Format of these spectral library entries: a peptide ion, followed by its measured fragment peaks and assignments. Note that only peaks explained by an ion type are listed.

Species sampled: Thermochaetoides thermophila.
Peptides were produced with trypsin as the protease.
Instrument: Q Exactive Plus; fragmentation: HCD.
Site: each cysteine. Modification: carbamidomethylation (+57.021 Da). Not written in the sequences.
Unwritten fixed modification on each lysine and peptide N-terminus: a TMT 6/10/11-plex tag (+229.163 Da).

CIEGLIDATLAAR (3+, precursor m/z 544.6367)
158.092[2%] (y1-NH3),
159.076[2%] (int EG-CO),
175.118[8%] (y1),
187.071[3%] (int EG),
201.123[2%] (int ID-CO),
229.118[8%] (int ID),
229.129[2%] (y2-NH3),
230.169[2%] (tag ion),
246.155[4%] (y2),
270.108[3%] (int DAT-H2O),
288.118[3%] (int DAT),
300.168[2%] (y3-NH3),
317.192[14%] (y3),
390.200[9%] (b1),
430.276[17%] (y4),
475.288[3%] (a2),
503.284[12%] (b2),
531.324[25%] (y5),
584.350[5%] (y6-H2O),
602.361[34%] (y6),
632.326[16%] (b3),
689.347[100%] (b4),
699.377[11%] (y7-H2O),
717.387[89%] (y7),
774.437[23%] (a5),
784.422[3%] (b5-H2O),
802.431[84%] (b5),
812.461[4%] (y8-H2O),
830.471[19%] (y8),
915.516[6%] (b6),
1000.577[2%] (y10),
1030.542[6%] (b7)
Conf.: 99%

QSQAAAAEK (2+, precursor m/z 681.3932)
230.170[100%] (tag ion),
330.233[28%] (a1),
358.227[76%] (b1),
376.275[60%] (y1),
417.264[9%] (a2),
445.259[28%] (b2),
505.317[28%] (y2),
545.323[13%] (a3),
555.307[6%] (b3-H2O),
573.318[54%] (b3),
576.354[43%] (y3),
616.360[13%] (a4),
644.355[56%] (b4),
647.391[58%] (y4),
672.387[35%] (prec-H2O++),
672.881[77%] (prec-NH3++),
687.393[8%] (a5),
715.392[56%] (b5),
718.428[64%] (y5),
758.436[7%] (a6),
786.430[50%] (b6),
789.465[55%] (y6),
857.465[36%] (b7),
900.503[7%] (y7-NH3),
917.523[25%] (y7),
986.508[51%] (b8),
1004.555[97%] (y8)
Conf.: 99%